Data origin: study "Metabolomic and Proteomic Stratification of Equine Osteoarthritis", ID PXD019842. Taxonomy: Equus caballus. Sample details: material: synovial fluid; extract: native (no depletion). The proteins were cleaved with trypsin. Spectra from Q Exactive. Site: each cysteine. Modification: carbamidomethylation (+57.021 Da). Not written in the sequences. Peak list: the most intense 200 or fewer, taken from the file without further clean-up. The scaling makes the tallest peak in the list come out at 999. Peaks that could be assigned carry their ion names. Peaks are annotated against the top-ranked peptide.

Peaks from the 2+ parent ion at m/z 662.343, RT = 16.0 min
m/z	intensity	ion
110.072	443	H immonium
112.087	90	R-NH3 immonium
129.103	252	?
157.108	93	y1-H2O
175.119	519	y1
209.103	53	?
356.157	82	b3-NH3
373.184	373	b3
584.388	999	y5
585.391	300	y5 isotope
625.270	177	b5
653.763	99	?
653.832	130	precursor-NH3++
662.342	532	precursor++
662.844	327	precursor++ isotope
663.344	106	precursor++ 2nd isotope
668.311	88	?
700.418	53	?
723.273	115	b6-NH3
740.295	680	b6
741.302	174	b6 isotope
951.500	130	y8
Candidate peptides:
#1 RTDHDDPALKR, 0.90
Modifications: none
Monoisotopic mass: 1322.6691 Da
Explained intensity: 91%
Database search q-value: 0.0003
Precursor neutral mass: 1322.671 Da
Stretches of unproven order: R1-D3, H4-D5, P7-K10